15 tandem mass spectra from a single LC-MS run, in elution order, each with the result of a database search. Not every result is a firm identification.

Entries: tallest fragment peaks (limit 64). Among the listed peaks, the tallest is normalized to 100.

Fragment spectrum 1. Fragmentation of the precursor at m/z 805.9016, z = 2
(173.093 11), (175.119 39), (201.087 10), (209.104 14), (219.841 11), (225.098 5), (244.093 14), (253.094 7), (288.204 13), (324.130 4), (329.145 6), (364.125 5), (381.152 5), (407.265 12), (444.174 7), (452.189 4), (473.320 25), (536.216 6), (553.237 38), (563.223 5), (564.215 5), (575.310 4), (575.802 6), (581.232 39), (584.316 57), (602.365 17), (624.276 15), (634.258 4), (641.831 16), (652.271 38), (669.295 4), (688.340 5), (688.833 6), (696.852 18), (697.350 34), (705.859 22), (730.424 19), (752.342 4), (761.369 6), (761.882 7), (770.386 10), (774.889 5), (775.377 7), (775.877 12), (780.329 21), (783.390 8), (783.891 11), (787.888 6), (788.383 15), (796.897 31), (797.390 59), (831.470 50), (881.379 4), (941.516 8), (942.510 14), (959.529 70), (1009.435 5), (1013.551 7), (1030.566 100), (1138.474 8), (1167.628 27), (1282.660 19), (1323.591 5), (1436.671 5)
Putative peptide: AEQDHAQTQEK(cam)LR 90%
Modifications: carbamidomethylation on K11
Annotated peaks:
| m/z | ion |
|---|---|
| 175.12 | y1 |
| 288.20 | y2 |
| 473.32 | y3 |
| 602.37 | y4 |
| 730.42 | y5 |
| 831.47 | y6 |
| 959.53 | y7 |
| 1030.57 | y8 |
| 1167.63 | y9 |
| 584.32 | y9^2 |
| 1282.66 | y10 |
| 641.83 | y10^2 |
| 705.86 | y11^2 |
| 770.39 | y12^2 |
| 201.09 | b2 |
| 329.15 | b3 |
| 444.17 | b4 |
| 581.23 | b5 |
| 652.27 | b6 |
| 780.33 | b7 |
| 881.38 | b8 |
| 1009.44 | b9 |
| 1138.47 | b10 |
| 1323.59 | b11 |
| 1436.67 | b12 |
| 941.52 | y7-H2O |
| 942.51 | y7-NH3 |
| 575.31 | y9-H2O^2 |
| 575.80 | y9-NH3^2 |
| 696.85 | y11-H2O^2 |
| 697.35 | y11-NH3^2 |
| 761.37 | y12-H2O^2 |
| 563.22 | b5-H2O |
| 634.26 | b6-H2O |
| 173.09 | a2 |
| 553.24 | a5 |
| 624.28 | a6 |
| 796.90 | precursor-H2O^2 |
| 797.39 | precursor-NH3^2 |
| 209.10 | internal HA |
| 225.10 | internal DH-CO |
| 244.09 | internal QD |
| 253.09 | internal DH |
| 324.13 | internal DHA |
| 381.15 | internal QDH |
| 452.19 | internal QDHA |

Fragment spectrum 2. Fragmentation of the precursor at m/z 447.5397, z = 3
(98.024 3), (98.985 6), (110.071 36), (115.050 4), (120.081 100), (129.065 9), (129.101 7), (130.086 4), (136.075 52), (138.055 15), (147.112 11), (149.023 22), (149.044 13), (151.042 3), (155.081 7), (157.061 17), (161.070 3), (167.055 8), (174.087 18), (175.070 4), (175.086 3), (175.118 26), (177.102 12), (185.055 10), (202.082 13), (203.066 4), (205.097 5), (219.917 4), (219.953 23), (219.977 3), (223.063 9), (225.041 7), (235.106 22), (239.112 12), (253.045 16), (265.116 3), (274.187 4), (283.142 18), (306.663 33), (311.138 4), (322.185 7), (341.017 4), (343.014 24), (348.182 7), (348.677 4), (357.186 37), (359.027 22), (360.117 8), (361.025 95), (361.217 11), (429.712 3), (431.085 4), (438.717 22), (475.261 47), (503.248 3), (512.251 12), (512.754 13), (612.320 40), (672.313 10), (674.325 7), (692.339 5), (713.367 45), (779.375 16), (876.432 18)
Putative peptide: NSDFYTHNSVR isolated at M+1 99%
Modifications: none
Annotated peaks:
| m/z | ion |
|---|---|
| 175.12 | y1 |
| 274.19 | y2 |
| 361.22 | y3 |
| 475.26 | y4 |
| 612.32 | y5 |
| 306.66 | y5^2 |
| 713.37 | y6 |
| 357.19 | y6^2 |
| 876.43 | y7 |
| 438.72 | y7^2 |
| 512.25 | y8^2 |
| 202.08 | b2 |
| 348.18 | y6-H2O^2 |
| 348.68 | y6-NH3^2 |
| 429.71 | y7-H2O^2 |
| 503.25 | y8-H2O^2 |
| 185.06 | b2-NH3 |
| 174.09 | a2 |
| 175.07 | internal SD-CO |
| 203.07 | internal SD |
| 239.11 | internal TH |
| 265.12 | internal YT |
| 283.14 | internal FY-CO |
| 311.14 | internal FY |
| 110.07 | imm H |
| 120.08 | imm F |
| 136.08 | imm Y |
| 512.75 | y8^2 M+1 |

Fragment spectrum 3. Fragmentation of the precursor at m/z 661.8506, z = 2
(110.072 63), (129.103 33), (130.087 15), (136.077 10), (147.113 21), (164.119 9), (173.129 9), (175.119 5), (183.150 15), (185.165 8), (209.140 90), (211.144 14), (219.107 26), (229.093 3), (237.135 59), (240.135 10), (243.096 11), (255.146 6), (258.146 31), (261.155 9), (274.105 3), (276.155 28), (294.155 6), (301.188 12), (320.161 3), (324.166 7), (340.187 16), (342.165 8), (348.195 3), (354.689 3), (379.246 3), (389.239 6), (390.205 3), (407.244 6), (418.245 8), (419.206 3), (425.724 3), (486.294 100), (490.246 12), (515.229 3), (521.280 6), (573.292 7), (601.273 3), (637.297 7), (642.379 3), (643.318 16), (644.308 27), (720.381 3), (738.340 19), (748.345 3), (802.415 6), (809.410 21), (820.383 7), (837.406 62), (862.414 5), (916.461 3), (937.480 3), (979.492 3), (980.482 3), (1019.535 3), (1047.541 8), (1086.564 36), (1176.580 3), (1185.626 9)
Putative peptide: HVGLNC(cam)GVPIEK 99%
Modifications: carbamidomethylation on C6; Protein's organism: Drosophila melanogaster
Annotated peaks:
| m/z | ion |
|---|---|
| 147.11 | y1 |
| 276.16 | y2 |
| 389.24 | y3 |
| 486.29 | y4 |
| 642.38 | y6 |
| 802.42 | y7 |
| 916.46 | y8 |
| 1086.56 | y10 |
| 1185.63 | y11 |
| 237.14 | b2 |
| 294.16 | b3 |
| 407.24 | b4 |
| 521.28 | b5 |
| 738.34 | b7 |
| 837.41 | b8 |
| 419.21 | b8^2 |
| 1047.54 | b10 |
| 1176.58 | b11 |
| 129.10 | y1-H2O |
| 130.09 | y1-NH3 |
| 258.15 | y2-H2O |
| 820.38 | b8-NH3 |
| 209.14 | a2 |
| 379.25 | a4 |
| 809.41 | a8 |
| 183.15 | internal PI-CO |
| 211.14 | internal PI |
| 340.19 | internal PIE |
| 110.07 | imm H |

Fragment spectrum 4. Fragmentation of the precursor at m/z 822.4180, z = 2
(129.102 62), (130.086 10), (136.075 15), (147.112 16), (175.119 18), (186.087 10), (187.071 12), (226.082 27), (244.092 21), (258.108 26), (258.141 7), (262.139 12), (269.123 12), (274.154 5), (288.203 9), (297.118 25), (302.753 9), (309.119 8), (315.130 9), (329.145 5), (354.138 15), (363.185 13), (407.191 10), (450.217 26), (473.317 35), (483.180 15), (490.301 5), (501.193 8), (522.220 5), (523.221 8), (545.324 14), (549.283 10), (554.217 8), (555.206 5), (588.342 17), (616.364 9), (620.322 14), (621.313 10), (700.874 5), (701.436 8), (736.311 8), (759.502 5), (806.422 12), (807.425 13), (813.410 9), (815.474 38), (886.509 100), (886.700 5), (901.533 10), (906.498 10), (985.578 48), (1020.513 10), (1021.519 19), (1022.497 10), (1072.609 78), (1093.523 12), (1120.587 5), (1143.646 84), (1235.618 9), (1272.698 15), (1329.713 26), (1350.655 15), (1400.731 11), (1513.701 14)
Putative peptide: ENAGEASVANLDK(cam)LR 90%
Modifications: carbamidomethylation on K13; Protein's organism: Drosophila melanogaster
Annotated peaks:
| m/z | ion |
|---|---|
| 175.12 | y1 |
| 288.20 | y2 |
| 473.32 | y3 |
| 588.34 | y4 |
| 701.44 | y5 |
| 815.47 | y6 |
| 886.51 | y7 |
| 985.58 | y8 |
| 1072.61 | y9 |
| 1143.65 | y10 |
| 1272.70 | y11 |
| 1329.71 | y12 |
| 1400.73 | y13 |
| 700.87 | y13^2 |
| 244.09 | b2 |
| 315.13 | b3 |
| 501.19 | b5 |
| 226.08 | b2-H2O |
| 297.12 | b3-H2O |
| 354.14 | b4-H2O |
| 483.18 | b5-H2O |
| 554.22 | b6-H2O |
| 555.21 | b6-NH3 |
| 813.41 | precursor-H2O^2 |
| 186.09 | internal NA |
| 187.07 | internal GE |
| 258.11 | internal AGE |
| 329.15 | internal AGEA |

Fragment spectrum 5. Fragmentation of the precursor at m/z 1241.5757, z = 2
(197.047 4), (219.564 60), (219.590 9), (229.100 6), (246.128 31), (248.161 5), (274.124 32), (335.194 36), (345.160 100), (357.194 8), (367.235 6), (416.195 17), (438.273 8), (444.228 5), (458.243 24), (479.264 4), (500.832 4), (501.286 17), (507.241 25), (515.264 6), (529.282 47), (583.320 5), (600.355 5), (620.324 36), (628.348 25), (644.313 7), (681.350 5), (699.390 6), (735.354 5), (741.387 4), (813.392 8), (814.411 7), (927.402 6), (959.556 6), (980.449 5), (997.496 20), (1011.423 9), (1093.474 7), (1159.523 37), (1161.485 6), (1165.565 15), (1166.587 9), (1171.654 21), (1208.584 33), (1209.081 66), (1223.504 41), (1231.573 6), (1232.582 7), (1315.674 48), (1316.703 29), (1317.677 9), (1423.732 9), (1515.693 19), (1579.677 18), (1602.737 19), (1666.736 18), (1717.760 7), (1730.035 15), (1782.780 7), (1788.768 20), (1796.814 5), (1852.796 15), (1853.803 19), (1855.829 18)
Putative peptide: C(cam)LALAVADSPMKPDEM(ox)DLGDSTK isolated at M+2 99%
Modifications: carbamidomethylation on C1 and oxidation on M16; Protein's organism: Drosophila melanogaster
Annotated peaks:
| m/z | ion |
|---|---|
| 248.16 | y2 |
| 335.19 | y3 |
| 507.24 | y5 |
| 620.32 | y6 |
| 735.35 | y7 |
| 1011.42 | y9 |
| 1223.50 | y11 |
| 1579.68 | y14 |
| 1666.74 | y15 |
| 1852.80 | y17 |
| 274.12 | b2 |
| 345.16 | b3 |
| 458.24 | b4 |
| 529.28 | b5 |
| 628.35 | b6 |
| 699.39 | b7 |
| 814.41 | b8 |
| 1515.69 | y14-CH4SO |
| 1602.74 | y15-CH4SO |
| 1717.76 | y16-CH4SO |
| 1796.81 | b17-CH4SO |
| 246.13 | a2 |
| 501.29 | a5 |
| 600.36 | a6 |
| 1231.57 | precursor-H2O^2 |
| 229.10 | internal PM |
| 357.19 | internal PMK |
| 444.23 | internal SPMK |
| 1853.80 | y17 M+1 |

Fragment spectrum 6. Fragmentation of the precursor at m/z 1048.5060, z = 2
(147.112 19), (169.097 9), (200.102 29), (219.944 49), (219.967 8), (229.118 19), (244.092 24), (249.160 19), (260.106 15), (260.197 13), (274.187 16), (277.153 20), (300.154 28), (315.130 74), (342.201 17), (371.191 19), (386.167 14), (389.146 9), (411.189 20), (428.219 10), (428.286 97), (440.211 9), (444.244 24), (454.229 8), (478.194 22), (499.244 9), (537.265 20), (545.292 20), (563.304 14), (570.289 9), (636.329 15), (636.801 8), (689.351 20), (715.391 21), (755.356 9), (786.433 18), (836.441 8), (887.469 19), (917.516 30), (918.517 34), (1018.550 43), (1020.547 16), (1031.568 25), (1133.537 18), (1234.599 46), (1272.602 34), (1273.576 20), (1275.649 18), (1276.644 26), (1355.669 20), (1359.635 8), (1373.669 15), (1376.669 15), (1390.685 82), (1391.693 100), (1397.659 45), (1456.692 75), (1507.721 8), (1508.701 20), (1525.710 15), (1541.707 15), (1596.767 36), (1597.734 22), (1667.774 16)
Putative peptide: AQDLAAQYTDMTASAEPAIK isolated at M+1 99%
Modifications: none
Annotated peaks:
| m/z | ion |
|---|---|
| 147.11 | y1 |
| 260.20 | y2 |
| 428.29 | y4 |
| 715.39 | y7 |
| 786.43 | y8 |
| 887.47 | y9 |
| 1133.54 | y11 |
| 1234.60 | y12 |
| 1397.66 | y13 |
| 1525.71 | y14 |
| 1596.77 | y15 |
| 1667.77 | y16 |
| 200.10 | b2 |
| 315.13 | b3 |
| 428.22 | b4 |
| 499.24 | b5 |
| 570.29 | b6 |
| 1507.72 | y14-H2O |
| 1508.70 | y14-NH3 |
| 411.19 | b4-NH3 |
| 300.15 | internal DLA |
| 371.19 | internal DLAA |

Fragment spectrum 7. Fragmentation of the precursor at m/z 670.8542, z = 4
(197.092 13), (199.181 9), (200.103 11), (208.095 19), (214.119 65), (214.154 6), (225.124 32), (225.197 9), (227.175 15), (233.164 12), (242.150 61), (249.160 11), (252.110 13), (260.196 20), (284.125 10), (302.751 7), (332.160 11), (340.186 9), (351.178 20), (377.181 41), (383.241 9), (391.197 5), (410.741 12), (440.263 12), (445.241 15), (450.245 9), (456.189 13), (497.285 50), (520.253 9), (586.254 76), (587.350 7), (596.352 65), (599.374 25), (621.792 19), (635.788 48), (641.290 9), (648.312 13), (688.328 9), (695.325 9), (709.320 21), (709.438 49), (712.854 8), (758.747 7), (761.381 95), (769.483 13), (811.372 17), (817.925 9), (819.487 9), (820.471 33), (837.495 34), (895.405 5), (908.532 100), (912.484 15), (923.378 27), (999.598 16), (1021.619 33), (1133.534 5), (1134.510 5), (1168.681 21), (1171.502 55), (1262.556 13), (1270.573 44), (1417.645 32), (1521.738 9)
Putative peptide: IQPADVHQYTSGDVFIAQLVGGHVK isolated at M+1 90%
Modifications: none; Protein's organism: Drosophila melanogaster
Annotated peaks:
| m/z | ion |
|---|---|
| 383.24 | y3 |
| 440.26 | y4 |
| 497.29 | y5 |
| 596.35 | y6 |
| 709.44 | y7 |
| 837.50 | y8 |
| 908.53 | y9 |
| 1021.62 | y10 |
| 1168.68 | y11 |
| 242.15 | b2 |
| 820.47 | y8-NH3 |
| 410.74 | y8-NH3^2 |
| 225.12 | b2-NH3 |
| 214.15 | a2 |
| 200.10 | internal AQ |
| 214.12 | internal VGG |
| 252.11 | internal GGH |
| 284.13 | internal PAD |
| 351.18 | internal VGGH |
| 520.25 | internal PADVH |
| 648.31 | internal PADVHQ |

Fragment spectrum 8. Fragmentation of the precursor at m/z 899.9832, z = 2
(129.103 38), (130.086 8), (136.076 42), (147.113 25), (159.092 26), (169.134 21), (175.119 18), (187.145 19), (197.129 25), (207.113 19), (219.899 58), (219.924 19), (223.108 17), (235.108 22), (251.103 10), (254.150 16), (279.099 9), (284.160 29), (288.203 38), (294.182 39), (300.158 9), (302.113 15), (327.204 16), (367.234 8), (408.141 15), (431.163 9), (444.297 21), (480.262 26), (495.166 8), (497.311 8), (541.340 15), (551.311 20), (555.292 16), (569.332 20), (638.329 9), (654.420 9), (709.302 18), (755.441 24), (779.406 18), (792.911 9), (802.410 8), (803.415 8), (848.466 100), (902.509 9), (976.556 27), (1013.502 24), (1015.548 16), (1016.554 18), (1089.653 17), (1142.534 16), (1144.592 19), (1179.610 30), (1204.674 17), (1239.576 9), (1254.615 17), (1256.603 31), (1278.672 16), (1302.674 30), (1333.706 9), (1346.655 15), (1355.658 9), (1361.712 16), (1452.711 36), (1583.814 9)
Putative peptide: LTSYEDLKPLSAWFK isolated at M+1 99%
Modifications: none
Annotated peaks:
| m/z | ion |
|---|---|
| 147.11 | y1 |
| 294.18 | y2 |
| 480.26 | y3 |
| 638.33 | y5 |
| 848.47 | y7 |
| 976.56 | y8 |
| 1089.65 | y9 |
| 1204.67 | y10 |
| 1333.71 | y11 |
| 1583.81 | y13 |
| 709.30 | b6 |
| 129.10 | y1-H2O |
| 130.09 | y1-NH3 |
| 197.13 | b2-H2O |
| 284.16 | b3-H2O |
| 187.15 | a2 |
| 408.14 | internal YED |
| 555.29 | internal PLSAW |
| 136.08 | imm Y |
| 159.09 | imm W |

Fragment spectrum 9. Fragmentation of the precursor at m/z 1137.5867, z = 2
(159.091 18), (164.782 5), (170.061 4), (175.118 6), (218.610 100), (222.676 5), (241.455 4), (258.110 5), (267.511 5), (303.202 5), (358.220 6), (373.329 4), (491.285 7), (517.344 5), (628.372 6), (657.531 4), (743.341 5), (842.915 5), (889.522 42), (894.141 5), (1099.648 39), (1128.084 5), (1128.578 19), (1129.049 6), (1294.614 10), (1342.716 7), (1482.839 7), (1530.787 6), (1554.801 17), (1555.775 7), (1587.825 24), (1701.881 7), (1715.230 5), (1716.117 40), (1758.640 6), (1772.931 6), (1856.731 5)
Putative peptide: AGEWELGSTNEPLPFQLTGVK isolated at M+1 90%
Modifications: none; Protein's organism: Drosophila melanogaster
Annotated peaks:
| m/z | ion |
|---|---|
| 303.20 | y3 |
| 517.34 | y5 |
| 889.52 | y8 |
| 1099.65 | y10 |
| 1342.72 | y12 |
| 1530.79 | y14 |
| 1587.83 | y15 |
| 258.11 | b3 |
| 743.34 | b7 |
| 628.37 | y6-NH3 |
| 1128.08 | precursor-H2O^2 |
| 1128.58 | precursor-NH3^2 |
| 159.09 | imm W |

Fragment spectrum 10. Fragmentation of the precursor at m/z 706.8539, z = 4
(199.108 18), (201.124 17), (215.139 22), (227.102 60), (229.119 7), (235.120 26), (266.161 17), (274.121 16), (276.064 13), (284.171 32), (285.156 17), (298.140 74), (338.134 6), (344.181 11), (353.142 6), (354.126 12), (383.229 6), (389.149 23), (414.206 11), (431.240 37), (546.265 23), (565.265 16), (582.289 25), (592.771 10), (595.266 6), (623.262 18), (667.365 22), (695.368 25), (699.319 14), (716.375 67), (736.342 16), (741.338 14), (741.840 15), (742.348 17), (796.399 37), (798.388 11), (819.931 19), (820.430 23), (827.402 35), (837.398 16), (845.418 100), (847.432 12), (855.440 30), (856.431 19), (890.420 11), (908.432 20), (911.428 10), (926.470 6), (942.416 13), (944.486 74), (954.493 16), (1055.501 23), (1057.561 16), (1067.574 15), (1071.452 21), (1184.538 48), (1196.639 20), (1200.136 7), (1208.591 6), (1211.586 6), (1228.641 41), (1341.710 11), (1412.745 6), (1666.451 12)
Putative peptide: IC(cam)DPHLTAFEPEALGNLVEGIDFHK isolated at M+2 99%
Modifications: carbamidomethylation on C2; Protein's organism: Drosophila melanogaster
Annotated peaks:
| m/z | ion |
|---|---|
| 284.17 | y2 |
| 431.24 | y3 |
| 546.27 | y4 |
| 716.38 | y6 |
| 845.42 | y7 |
| 944.49 | y8 |
| 1057.56 | y9 |
| 1228.64 | y11 |
| 1341.71 | y12 |
| 1412.75 | y13 |
| 819.93 | y15^2 |
| 274.12 | b2 |
| 389.15 | b3 |
| 623.26 | b5 |
| 736.34 | b6 |
| 837.40 | b7 |
| 908.43 | b8 |
| 1055.50 | b9 |
| 1184.54 | b10 |
| 592.77 | b10^2 |
| 741.34 | b13^2 |
| 266.16 | y2-H2O |
| 414.21 | y3-NH3 |
| 827.40 | y7-H2O |
| 926.47 | y8-H2O |
| 1211.59 | y11-NH3 |
| 890.42 | b8-H2O |
| 595.27 | a5 |
| 199.11 | internal EP-CO |
| 201.12 | internal VE-CO |
| 215.14 | internal LT |
| 227.10 | internal EP |
| 229.12 | internal VE |
| 235.12 | internal PH |
| 276.06 | internal C(cam)D |
| 285.16 | internal LGN |
| 298.14 | internal PEA |
| 582.29 | internal PEALGN |
| 741.84 | b13^2 M+1 |
| 742.35 | b13^2 M+2 |
| 820.43 | y15^2 M+1 |

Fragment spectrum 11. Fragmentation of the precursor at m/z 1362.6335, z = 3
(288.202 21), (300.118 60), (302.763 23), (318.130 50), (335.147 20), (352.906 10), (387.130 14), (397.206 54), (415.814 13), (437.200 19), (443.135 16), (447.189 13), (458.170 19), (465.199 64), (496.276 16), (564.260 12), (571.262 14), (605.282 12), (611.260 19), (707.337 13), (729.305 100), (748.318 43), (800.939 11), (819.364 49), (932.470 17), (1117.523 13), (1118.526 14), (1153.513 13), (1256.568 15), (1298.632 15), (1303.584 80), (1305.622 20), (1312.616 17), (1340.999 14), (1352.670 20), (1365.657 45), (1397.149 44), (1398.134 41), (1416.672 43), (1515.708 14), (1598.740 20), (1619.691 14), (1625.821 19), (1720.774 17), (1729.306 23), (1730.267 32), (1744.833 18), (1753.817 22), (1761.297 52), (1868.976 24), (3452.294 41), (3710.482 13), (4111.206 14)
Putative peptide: STEFVPDDDTGKPPEFITSPFDM(ox)VIGENALAHFEC(cam)R isolated at M+1 90%
Modifications: oxidation on M23 and carbamidomethylation on C35
Annotated peaks:
| m/z | ion |
|---|---|
| 335.15 | y2 |
| 611.26 | y4 |
| 748.32 | y5 |
| 819.36 | y6 |
| 1117.52 | y9 |
| 1303.58 | y11 |
| 1416.67 | y12 |
| 1515.71 | y13 |
| 1397.15 | y24^2 |
| 1761.30 | y31^2 |
| 318.13 | b3 |
| 465.20 | b4 |
| 564.26 | b5 |
| 1153.51 | y20-NH3^2 |
| 300.12 | b3-H2O |
| 447.19 | b4-H2O |
| 1729.31 | b32-NH3^2 |
| 437.20 | a4 |
| 1118.53 | y9 M+1 |

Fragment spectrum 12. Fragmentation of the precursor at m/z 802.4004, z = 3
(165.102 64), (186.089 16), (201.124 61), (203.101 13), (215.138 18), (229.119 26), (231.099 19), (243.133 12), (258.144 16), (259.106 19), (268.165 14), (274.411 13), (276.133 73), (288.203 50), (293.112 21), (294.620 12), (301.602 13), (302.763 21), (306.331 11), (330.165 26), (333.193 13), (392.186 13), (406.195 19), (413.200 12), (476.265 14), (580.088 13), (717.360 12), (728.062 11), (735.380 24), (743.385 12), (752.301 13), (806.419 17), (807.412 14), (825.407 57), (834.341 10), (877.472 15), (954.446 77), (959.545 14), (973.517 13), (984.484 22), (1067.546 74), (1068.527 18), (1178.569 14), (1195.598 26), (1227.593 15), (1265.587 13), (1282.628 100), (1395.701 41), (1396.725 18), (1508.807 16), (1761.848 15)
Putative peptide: FQTEVYELLSQIESYNK(cam)EK 35%; else another sequence or form 65%
Annotated peaks:
| m/z | ion |
|---|---|
| 825.41 | y6 |
| 413.20 | y6^2 |
| 954.45 | y7 |
| 1067.55 | y8 |
| 1195.60 | y9 |
| 1282.63 | y10 |
| 1395.70 | y11 |
| 1508.81 | y12 |
| 276.13 | b2 |
| 258.14 | y2-H2O |
| 807.41 | y6-H2O |
| 1178.57 | y9-NH3 |
| 1265.59 | y10-NH3 |
| 259.11 | b2-NH3 |
| 201.12 | internal LS |
| 203.10 | internal TE-CO |
| 215.14 | internal EL-CO |
| 229.12 | internal EV |
| 231.10 | internal TE |
| 243.13 | internal EL |
| 293.11 | internal YE |
| 330.17 | internal TEV |
| 406.20 | internal YEL |

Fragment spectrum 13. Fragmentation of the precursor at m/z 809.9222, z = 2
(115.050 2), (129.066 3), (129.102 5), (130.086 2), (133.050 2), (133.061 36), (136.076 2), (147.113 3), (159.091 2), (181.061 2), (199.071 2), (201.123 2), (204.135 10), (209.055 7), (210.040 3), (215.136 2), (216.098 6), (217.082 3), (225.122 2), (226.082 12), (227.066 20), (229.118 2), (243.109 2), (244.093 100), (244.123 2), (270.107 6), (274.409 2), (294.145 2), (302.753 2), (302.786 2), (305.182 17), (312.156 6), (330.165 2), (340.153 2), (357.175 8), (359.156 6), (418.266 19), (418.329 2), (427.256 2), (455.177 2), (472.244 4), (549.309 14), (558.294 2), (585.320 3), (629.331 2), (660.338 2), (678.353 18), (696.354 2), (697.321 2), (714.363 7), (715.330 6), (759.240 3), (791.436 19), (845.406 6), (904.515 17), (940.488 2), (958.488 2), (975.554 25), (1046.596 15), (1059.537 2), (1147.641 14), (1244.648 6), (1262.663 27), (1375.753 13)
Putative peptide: N(deam)QIDTAALIEMLTGK 60%; else NQ(deam)IDTAALIEMLTGK 40%
Annotated peaks (best match):
| m/z | ion |
|---|---|
| 147.11 | y1 |
| 204.14 | y2 |
| 305.18 | y3 |
| 418.27 | y4 |
| 549.31 | y5 |
| 678.35 | y6 |
| 791.44 | y7 |
| 904.52 | y8 |
| 975.55 | y9 |
| 1046.60 | y10 |
| 1147.64 | y11 |
| 1262.66 | y12 |
| 1375.75 | y13 |
| 244.09 | b2 |
| 357.18 | b3 |
| 715.33 | b7 |
| 129.10 | y1-H2O |
| 130.09 | y1-NH3 |
| 660.34 | y6-H2O |
| 1244.65 | y12-H2O |
| 226.08 | b2-H2O |
| 227.07 | b2-NH3 |
| 340.15 | b3-NH3 |
| 455.18 | b4-NH3 |
| 697.32 | b7-H2O |
| 216.10 | a2 |
| 199.07 | internal DT-H2O |
| 201.12 | internal ID-CO |
| 217.08 | internal DT |
| 229.12 | internal ID |
| 312.16 | internal IDT-H2O |
| 330.17 | internal IDT |
| 359.16 | internal DTAA |
| 427.26 | internal ALIE |

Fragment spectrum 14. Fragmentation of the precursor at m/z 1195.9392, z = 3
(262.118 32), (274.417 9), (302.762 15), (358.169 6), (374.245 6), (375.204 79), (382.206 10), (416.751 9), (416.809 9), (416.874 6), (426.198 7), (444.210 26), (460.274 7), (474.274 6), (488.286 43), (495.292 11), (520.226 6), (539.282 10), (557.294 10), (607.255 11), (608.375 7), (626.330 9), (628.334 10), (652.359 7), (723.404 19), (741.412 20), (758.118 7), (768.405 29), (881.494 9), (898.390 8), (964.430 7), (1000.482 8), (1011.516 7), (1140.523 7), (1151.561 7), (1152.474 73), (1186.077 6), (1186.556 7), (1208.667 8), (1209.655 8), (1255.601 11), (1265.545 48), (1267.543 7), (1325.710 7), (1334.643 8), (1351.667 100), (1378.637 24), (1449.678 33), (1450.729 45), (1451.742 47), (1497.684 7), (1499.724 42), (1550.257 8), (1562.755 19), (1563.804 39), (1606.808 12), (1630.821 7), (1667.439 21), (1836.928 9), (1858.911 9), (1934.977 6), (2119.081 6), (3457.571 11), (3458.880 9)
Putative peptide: NFILVPIAFVNEHIETLHELDIEYC(cam)DELAK isolated at M+1 90%
Modifications: carbamidomethylation on C25; Protein's organism: Drosophila melanogaster
Annotated peaks:
| m/z | ion |
|---|---|
| 460.27 | y4 |
| 898.39 | y7 |
| 1140.52 | y9 |
| 1497.68 | y12 |
| 1499.72 | y25^2 |
| 262.12 | b2 |
| 375.20 | b3 |
| 488.29 | b4 |
| 557.29 | y5-H2O |
| 374.25 | internal FIL |

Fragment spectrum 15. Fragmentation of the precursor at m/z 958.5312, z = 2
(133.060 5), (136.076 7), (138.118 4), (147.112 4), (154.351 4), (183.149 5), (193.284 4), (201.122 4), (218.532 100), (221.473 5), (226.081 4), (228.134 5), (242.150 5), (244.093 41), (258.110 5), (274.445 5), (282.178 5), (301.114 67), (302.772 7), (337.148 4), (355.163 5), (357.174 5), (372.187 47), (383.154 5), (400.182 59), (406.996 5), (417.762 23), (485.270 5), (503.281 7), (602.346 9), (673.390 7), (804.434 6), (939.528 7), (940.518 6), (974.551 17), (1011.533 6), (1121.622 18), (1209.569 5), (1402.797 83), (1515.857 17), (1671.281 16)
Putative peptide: DQGVIPALFSTLAVQLDK isolated at M+1 99%
Modifications: none; Protein's organism: Drosophila melanogaster
Annotated peaks:
| m/z | ion |
|---|---|
| 147.11 | y1 |
| 503.28 | y4 |
| 602.35 | y5 |
| 673.39 | y6 |
| 974.55 | y9 |
| 1121.62 | y10 |
| 1402.80 | y13 |
| 1515.86 | y14 |
| 244.09 | b2 |
| 301.11 | b3 |
| 400.18 | b4 |
| 485.27 | y4-H2O |
| 226.08 | b2-H2O |
| 383.15 | b4-NH3 |
| 372.19 | a4 |
| 228.13 | internal VQ |
| 242.15 | internal QL |
| 357.17 | internal QLD |

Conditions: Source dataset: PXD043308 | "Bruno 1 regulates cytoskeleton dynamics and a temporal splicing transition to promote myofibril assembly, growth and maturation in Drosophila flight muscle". Species sampled: Drosophila melanogaster. Dissected flight muscle (30 flies per sample) processed with iST kit (trypsin); peptides separated on 25 cm C18 nanoLC column, 100 min gradient; Q Exactive HF, data-dependent top-10 acquisition, label-free. Recorded for this sample: material: flight muscle. Proteins were cut into peptides with trypsin. Peptides were fragmented with HCD and the spectra were recorded on Q Exactive HF.